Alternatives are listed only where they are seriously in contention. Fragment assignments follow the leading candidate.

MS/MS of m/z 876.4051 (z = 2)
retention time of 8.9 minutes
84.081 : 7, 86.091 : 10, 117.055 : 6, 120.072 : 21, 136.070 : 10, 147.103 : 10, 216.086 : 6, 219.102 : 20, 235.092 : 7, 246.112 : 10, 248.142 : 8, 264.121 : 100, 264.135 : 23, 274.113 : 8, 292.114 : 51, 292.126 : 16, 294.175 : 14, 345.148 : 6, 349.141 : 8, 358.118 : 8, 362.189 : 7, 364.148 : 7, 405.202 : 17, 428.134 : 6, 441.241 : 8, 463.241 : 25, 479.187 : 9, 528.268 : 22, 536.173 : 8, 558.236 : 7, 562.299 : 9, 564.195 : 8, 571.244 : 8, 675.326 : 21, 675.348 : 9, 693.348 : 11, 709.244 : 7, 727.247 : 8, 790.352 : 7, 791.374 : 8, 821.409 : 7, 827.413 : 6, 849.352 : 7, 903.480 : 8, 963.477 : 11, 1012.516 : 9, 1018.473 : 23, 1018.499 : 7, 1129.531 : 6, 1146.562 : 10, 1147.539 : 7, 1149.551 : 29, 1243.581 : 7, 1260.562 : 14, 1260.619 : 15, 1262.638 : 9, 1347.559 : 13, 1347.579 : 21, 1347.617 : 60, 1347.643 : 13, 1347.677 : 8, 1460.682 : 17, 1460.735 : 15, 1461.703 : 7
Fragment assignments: 441.24 -> y3 +FFK, 675.35 -> y5 +FS, 1018.50 -> y8 +DLD, 1146.56 -> y9 +Q, 1347.62 -> y11 +SN, 1460.68 -> y12 +L, 292.13 -> b2 +(+57.02)-SF, 1129.53 -> y9-NH3, 1243.58 -> y10-NH3, 274.11 -> b2-H2O, 264.14 -> a2, 84.08 -> K-NH3 immonium
Shortlist:
- (+57.02)-SFLSNQDLDFSFFK - 0.35

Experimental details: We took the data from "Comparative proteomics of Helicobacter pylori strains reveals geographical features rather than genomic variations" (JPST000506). Sample conditions: organism: Helicobacter pylori. The sample was digested using trypsin.